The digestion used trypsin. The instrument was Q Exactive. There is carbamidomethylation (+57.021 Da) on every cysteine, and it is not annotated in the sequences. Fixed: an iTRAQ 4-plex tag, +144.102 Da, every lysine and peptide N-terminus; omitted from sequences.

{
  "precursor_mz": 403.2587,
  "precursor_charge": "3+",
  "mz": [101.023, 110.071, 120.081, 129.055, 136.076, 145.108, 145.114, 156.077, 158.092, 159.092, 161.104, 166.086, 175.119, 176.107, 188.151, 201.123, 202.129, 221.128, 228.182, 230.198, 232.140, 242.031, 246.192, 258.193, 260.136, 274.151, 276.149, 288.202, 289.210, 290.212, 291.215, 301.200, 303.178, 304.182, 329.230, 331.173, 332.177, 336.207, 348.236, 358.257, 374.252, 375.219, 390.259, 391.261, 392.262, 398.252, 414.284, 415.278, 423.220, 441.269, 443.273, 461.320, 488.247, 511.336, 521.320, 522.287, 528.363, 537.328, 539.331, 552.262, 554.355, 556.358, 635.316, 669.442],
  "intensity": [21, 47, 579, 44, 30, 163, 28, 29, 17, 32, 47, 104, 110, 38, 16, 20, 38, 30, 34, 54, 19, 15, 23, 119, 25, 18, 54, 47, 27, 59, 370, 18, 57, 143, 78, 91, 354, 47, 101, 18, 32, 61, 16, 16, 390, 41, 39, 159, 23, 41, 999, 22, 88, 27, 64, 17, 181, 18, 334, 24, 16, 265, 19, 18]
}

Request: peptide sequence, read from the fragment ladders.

Precursor m/z 403.2587, charge 3+, neutral mass 1206.754 Da.

With water plus a proton (19.018) as the starting point, the y ladder from the C-terminus reads:
y1 291.215: +272.197 = K(+144.10)
y2 392.262: +101.047 = T
y3 539.331: +147.069 = F
What remains between the final y ion and the whole peptide (MH+)? 668.43 = residues left unassigned

Start at 1.007 (a proton) and follow the b series from the N-terminus:
b1 258.193: +257.186 = L/I with the terminal +144.10
b2 329.230: +71.037 = A
b3 443.273: +114.043 = N
b4 556.358: +113.085 = L/I
b5 669.442: +113.084 = L/I
(MH+ - H2O) less the final b ion: 520.31 = residues left unassigned

The peptide LANILFTK is the match, with a theoretical mass of 1206.758 Da. Caveat: nothing in these steps tells L from I.

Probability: 99%
Interpreted peaks:
  120.081 F immonium
  145.108 tag ion
  230.198 a_1
  258.193 b_1
  291.215 y_1
  329.230 b_2
  374.252 y_2-H2O
  392.262 y_2
  415.278 a_3
  443.273 b_3
  521.320 y_3-H2O
  528.363 a_4
  539.331 y_3
  556.358 b_4
  669.442 b_5